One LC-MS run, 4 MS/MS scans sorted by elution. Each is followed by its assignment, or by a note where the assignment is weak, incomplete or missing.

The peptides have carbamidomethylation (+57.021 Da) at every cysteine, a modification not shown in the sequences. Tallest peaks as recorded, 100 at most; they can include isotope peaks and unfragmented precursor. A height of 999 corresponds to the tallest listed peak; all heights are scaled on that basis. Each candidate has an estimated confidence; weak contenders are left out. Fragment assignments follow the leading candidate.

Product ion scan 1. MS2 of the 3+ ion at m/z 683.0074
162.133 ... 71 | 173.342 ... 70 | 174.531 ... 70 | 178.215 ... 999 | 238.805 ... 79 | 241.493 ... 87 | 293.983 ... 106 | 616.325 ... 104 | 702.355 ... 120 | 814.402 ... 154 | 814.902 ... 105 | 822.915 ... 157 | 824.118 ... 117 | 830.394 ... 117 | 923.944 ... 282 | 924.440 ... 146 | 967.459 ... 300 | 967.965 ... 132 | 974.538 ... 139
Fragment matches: y14-NH3++ (814.402), y14-NH3++ isotope (814.902), y14++ (822.915), y16++ (923.944), y16++ isotope (924.440), y17++ (967.459), y17++ isotope (967.965), y9 (974.538)
Putative peptide: LSSDQNDK[+114.0429]AASAAREELK [55%]

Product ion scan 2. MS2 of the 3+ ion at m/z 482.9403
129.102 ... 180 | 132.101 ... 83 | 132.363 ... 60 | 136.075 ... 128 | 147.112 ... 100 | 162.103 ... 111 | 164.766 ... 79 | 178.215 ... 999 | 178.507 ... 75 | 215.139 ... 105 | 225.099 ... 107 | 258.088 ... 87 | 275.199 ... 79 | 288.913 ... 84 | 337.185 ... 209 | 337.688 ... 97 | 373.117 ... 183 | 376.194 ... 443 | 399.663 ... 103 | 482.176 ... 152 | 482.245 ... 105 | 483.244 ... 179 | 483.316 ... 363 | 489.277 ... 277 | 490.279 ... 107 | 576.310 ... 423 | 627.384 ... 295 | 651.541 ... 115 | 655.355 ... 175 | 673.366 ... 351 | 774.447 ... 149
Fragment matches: y7++ (337.185), y7++ isotope (337.688), y4 (376.194), y5 (489.277), y5 isotope (490.279), y6 (576.310), b5 (627.384), y7-H2O (655.355), y7 (673.366), b6 (774.447)
Putative peptide: LK[+114.0429]SIAFPSIGSGR [90%]
Chemical formula: C64H107N19O19; Precursor error: +0.0 ppm; Explained intensity: 42%; From protein: Core histone macro-H2A.1 (MACROH2A1, O75367); Protein positions: 303-315; Taxon: Homo sapiens

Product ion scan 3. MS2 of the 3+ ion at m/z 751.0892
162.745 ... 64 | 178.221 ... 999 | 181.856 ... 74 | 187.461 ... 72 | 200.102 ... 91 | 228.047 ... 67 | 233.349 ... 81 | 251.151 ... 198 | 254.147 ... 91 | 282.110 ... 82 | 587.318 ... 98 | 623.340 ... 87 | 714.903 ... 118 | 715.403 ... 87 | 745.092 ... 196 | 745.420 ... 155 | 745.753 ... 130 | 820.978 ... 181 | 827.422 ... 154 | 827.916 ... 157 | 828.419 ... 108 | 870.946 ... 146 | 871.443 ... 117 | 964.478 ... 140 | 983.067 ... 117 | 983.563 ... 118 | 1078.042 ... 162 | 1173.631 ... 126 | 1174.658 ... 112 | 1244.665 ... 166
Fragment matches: b2 (200.102), y10++ (587.318), y13++ (714.903), y13++ isotope (715.403), parent-H2O+++ (745.092), parent-H2O+++ isotope (745.420), parent-H2O+++ 2nd isotope (745.753), y15++ (820.978), y18++ (983.067), y18++ isotope (983.563), y10 (1173.631), y11 (1244.665)
Putative peptide: QASPNIVIALAGNKADLASK[+114.0429]R [45%]; or QASPNIVIALAGNK[+114.0429]ADLASKR [45%]
The peaks do not settle the modification site.
From protein: Ras-related protein Rab-5C (RAB5C, P51148); Protein positions: 122-142; Taxon: Homo sapiens

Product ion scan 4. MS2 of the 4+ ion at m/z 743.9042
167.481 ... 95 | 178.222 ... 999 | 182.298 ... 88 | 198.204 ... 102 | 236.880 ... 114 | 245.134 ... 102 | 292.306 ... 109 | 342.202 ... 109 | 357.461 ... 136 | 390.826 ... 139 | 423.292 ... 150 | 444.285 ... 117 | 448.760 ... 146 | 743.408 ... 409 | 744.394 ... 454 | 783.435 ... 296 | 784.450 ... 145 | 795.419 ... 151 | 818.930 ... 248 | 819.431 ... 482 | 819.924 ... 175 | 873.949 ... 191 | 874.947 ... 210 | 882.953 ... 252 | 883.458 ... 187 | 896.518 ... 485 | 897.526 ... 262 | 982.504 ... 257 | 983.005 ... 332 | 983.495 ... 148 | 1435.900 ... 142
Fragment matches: b8++ (448.760), b7 (783.435), y15++ (818.930), y15++ isotope (819.431), y16-H2O++ (873.949), y16++ (882.953), y16++ isotope (883.458), b8 (896.518), b8 isotope (897.526), y18++ (982.504), y18++ isotope (983.005)
Putative peptide: LGPK[+114.0429]SSVLIAQQTDTSDPEKVVSAFLK [60%]

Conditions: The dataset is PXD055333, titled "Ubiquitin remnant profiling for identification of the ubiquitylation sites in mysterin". The sample was sourced from Homo sapiens. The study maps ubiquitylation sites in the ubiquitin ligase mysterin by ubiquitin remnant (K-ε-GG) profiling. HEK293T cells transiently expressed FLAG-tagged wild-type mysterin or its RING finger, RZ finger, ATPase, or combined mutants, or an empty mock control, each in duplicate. Experimental condition: strain: HEK293T; material: cells; genotype: mysterin RZ finger mutant (H4509A) overexpression; extract: K-ε-GG ubiquitin remnant peptide enrichment. Proteins were cut into peptides with trypsin. Precursors were fragmented using HCD; instrument: Orbitrap Fusion Lumos.